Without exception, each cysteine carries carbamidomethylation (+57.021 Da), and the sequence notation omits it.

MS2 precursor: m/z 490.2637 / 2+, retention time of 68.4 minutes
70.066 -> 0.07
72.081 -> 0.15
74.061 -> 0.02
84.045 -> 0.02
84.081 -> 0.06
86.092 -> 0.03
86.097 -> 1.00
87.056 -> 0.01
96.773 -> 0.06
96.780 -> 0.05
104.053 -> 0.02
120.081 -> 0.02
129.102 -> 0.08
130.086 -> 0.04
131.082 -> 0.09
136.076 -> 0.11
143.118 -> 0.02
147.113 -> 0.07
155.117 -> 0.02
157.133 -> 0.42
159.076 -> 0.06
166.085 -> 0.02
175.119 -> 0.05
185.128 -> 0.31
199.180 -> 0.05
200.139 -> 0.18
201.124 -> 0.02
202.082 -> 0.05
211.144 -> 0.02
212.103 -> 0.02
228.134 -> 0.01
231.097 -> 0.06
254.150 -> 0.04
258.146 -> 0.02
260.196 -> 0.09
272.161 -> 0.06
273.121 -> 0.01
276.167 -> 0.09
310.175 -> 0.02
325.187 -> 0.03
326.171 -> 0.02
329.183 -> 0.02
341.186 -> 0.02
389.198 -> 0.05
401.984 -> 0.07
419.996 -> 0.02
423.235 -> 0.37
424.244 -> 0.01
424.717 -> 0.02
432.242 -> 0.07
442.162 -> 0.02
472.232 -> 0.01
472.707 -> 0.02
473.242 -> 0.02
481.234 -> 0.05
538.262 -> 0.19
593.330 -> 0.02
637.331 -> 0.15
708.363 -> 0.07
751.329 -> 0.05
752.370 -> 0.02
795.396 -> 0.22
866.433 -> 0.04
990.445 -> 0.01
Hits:
1) LASAVDTRF, 0.99
Error: -0.6 ppm
Share of listed intensity explained: 66%
Backbone bonds with an ion: 7 of 8
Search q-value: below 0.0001
Source protein: Phospho-2-dehydro-3-deoxyheptonate aldolase, Trp-sensitive (aroH, Q8X5W4)
Position in protein: 340-348
Organism: Escherichia coli
Measured neutral mass: 978.513 Da
Residues the ladder does not order: T7-R8
Identified fragments: [(166.085, "y1"), (423.235, "y3"), (538.262, "y4"), (637.331, "y5"), (708.363, "y6"), (795.396, "y7"), (866.433, "y8"), (185.128, "b2"), (272.161, "b3"), (389.198, "y7-H2O++"), (424.717, "y8-H2O++"), (254.150, "b3-H2O"), (325.187, "b4-H2O"), (157.133, "a2"), (131.082, "internal AS-CO"), (159.076, "internal AS"), (258.146, "internal SAV"), (329.183, "internal ASAV"), (72.081, "immonium V"), (74.061, "immonium T"), (86.097, "immonium L/I"), (120.081, "immonium F")]

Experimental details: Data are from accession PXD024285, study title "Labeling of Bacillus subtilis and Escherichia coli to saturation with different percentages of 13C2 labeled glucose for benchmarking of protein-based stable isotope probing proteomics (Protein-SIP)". Organisms in this study: Escherichia coli and Bacillus subtilis subsp. subtilis 6051-HGW. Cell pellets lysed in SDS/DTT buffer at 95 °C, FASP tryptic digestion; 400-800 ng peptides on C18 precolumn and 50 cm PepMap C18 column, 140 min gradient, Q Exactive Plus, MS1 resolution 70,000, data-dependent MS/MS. The sample: strain: K12; material: cells; medium: M9 minimal medium with glucose; treatment: glucose-2-13C labeling; dose: 0% 13C2 glucose (natural abundance). The digestion used trypsin. Run on Q Exactive Plus, fragmented with HCD.